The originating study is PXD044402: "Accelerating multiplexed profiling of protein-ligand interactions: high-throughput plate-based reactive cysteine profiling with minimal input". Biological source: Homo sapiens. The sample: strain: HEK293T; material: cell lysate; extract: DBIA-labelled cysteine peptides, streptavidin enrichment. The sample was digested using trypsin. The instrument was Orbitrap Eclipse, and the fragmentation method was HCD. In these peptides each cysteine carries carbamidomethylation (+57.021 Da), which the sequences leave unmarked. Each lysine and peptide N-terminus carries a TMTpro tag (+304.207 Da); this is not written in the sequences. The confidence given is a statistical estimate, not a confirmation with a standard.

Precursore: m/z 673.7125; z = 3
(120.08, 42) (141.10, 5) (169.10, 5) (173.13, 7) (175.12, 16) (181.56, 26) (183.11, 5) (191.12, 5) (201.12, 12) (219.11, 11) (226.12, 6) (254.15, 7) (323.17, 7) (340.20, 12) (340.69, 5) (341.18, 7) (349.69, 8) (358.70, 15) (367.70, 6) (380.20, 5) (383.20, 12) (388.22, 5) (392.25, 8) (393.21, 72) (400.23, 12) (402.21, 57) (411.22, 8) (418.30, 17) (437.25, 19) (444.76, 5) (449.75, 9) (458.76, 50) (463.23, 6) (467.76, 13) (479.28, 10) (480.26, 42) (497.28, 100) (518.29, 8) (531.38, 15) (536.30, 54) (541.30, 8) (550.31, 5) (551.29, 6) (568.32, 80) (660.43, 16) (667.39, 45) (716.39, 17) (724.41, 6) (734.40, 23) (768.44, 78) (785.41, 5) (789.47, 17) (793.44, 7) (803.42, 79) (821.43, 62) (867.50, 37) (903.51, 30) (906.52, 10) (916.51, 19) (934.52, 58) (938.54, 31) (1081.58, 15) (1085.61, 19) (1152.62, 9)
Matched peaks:
175.12: y1
400.23: y4
497.28: y5
568.32: y6
667.39: y7
768.44: y8
867.50: y9
938.54: y10
1085.61: y11
392.25: b1
479.28: b2
536.30: b3
734.40: b5
821.43: b6
934.52: b7
1081.58: b8
1152.62: b9
383.20: y4-NH3
480.26: y5-NH3
551.29: y6-NH3
518.29: b3-H2O
716.39: b5-H2O
803.42: b6-H2O
916.51: b7-H2O
793.44: a6
906.52: a7
141.10: int(AP-CO)
169.10: int(AP)
173.13: int(SL-CO)
183.11: int(SL-H2O)
191.12: int(FA-CO)
201.12: int(SL)
219.11: int(FA)
226.12: int(PGA)
323.17: int(APPG)
120.08: immonium F
Possible peptides: {"SSGPTSLFAVTVAPPGAR": "99%"}
Modifications: only the fixed ones
Chemical formula: C84[13C]7H148N22[15N]2O27
Calculated mass: 2018.1121 Da
Precursor mass error: +1.8 ppm
Intensity explained: 68%
Bonds covered: 14 of 17
Source protein: Heterogeneous nuclear ribonucleoprotein U (HNRNPU, Q00839)
Location: 187-204
Order not fixed by the main ion series: P4-T5, P15-A17